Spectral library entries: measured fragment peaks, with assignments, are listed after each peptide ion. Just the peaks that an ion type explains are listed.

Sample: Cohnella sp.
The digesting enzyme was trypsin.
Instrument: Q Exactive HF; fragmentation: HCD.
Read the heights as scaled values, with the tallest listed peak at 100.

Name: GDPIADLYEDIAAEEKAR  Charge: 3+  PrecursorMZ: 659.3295
102.056,28 "imm E"
136.076,53 "imm Y"
173.057,14 "b2"
175.120,33 "y1"
270.109,14 "b3"
282.182,19 "int(PIA)"
300.158,21 "int(IAD)"
352.190,12 "y6²⁺"
397.209,24 "int(DPIA)"
501.769,12 "y9²⁺"
566.288,12 "y10²⁺"
601.976,68 "y16³⁺"
632.334,24 "y5"
647.818,35 "y11²⁺"
653.315,10 "precursor-H2O³⁺"
685.366,11 "y6-H2O"
703.377,42 "y6"
704.369,33 "y12²⁺"
761.877,42 "y13²⁺"
774.408,62 "y7"
797.392,100 "y14²⁺"
853.942,40 "y15²⁺"
902.454,21 "y16²⁺"
1002.517,20 "y9"
1131.557,30 "y10"
Confidence: 0.99

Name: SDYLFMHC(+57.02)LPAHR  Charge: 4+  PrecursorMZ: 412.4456
110.072,27 "imm H"
120.081,20 "imm F"
136.076,100 "imm Y"
175.071,27 "a2"
175.119,20 "y1"
203.066,17 "b2"
240.639,7 "y4²⁺"
312.179,9 "y2"
383.214,9 "y3"
416.175,6 "int(FMH)"
445.725,42 "y7²⁺"
480.268,49 "y4"
511.246,14 "y8²⁺"
584.781,31 "y9²⁺"
593.354,13 "y5"
641.323,13 "y10²⁺"
641.823,13 "y10²⁺ isotope"
753.385,18 "y6"
Confidence: 0.99